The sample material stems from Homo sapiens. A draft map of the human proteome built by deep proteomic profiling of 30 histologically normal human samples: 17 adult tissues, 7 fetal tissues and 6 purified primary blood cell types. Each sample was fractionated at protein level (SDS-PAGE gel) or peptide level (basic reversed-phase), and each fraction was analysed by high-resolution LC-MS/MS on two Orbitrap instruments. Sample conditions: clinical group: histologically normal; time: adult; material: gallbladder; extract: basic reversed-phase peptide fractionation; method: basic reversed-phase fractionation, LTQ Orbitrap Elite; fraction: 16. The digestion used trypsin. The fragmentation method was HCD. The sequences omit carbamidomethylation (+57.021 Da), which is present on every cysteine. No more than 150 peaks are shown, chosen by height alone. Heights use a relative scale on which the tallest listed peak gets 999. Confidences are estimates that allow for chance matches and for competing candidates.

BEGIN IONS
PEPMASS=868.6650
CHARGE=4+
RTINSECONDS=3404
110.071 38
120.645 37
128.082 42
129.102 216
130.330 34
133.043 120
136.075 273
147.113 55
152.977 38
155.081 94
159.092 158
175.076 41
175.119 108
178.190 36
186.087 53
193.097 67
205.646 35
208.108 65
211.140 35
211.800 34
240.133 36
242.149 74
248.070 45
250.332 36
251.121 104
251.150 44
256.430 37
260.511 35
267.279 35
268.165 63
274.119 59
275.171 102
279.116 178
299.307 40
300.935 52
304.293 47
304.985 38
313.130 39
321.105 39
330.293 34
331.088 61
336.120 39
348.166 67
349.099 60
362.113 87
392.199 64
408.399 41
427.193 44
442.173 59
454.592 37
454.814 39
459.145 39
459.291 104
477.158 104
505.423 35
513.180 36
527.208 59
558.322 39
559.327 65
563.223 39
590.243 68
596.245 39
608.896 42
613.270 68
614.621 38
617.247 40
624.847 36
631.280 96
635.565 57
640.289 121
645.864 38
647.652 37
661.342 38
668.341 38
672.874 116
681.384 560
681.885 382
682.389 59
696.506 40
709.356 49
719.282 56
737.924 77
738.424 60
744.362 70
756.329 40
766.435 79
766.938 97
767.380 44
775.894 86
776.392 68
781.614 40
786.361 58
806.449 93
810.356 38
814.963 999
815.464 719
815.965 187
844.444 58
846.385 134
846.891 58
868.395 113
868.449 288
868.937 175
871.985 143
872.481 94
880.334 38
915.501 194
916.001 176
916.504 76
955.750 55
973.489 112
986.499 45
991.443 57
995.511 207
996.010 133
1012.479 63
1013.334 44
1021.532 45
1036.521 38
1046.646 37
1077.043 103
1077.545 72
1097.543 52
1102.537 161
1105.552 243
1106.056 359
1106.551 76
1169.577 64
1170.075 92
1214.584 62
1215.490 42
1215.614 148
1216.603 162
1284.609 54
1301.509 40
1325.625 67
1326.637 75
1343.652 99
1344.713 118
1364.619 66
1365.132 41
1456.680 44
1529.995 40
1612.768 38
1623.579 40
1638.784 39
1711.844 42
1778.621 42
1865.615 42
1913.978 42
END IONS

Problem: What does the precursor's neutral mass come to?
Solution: Result 3470.631 Da; calc: (m/z − 1.00728) × 4.

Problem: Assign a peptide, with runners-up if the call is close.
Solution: WSGQTAICDN[Deamidated]GAGYCSNPGIPIGTRKVGSQYR 0.95

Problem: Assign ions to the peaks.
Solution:
imm C(cam)	133.043
imm Y	136.075
PG internal	155.081
imm W	159.092
y1	175.119
GQ internal	186.087
CS internal	248.070
PGI internal	268.165
b2	274.119
b3-H2O	313.130
CSN internal	362.113
b4-NH3	442.173
y12+++	454.592
b6-H2O	613.270
b6	631.280
y12-NH3++	672.874
y12++	681.384
y12++ iso1	681.885
y12++ iso2	682.389
y6	709.356
y13++	737.924
y13++ iso1	738.424
b7	744.362
y14++	766.435
y14++ iso1	766.938
y15-NH3++	806.449
y15++	814.963
y15++ iso1	815.464
y15++ iso2	815.965
y16++	871.985
y16++ iso1	872.481
y17++	915.501
y17++ iso1	916.001
y17++ iso2	916.504
y18-H2O++	986.499
y18++	995.511
y18++ iso1	996.010
y19++	1077.043
y19++ iso1	1077.545
y20++	1105.552
y20++ iso1	1106.056
y20++ iso2	1106.551
y22++	1169.577
y22++ iso1	1170.075
y24++	1284.609
b13-H2O	1301.509
y12-NH3	1344.713
y25++	1364.619
y25++ iso1	1365.132
y27++	1456.680

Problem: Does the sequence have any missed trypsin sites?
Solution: Cleavage did not occur after R25 and K26; the total is 2.

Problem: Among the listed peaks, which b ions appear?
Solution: b2, b6 and b7.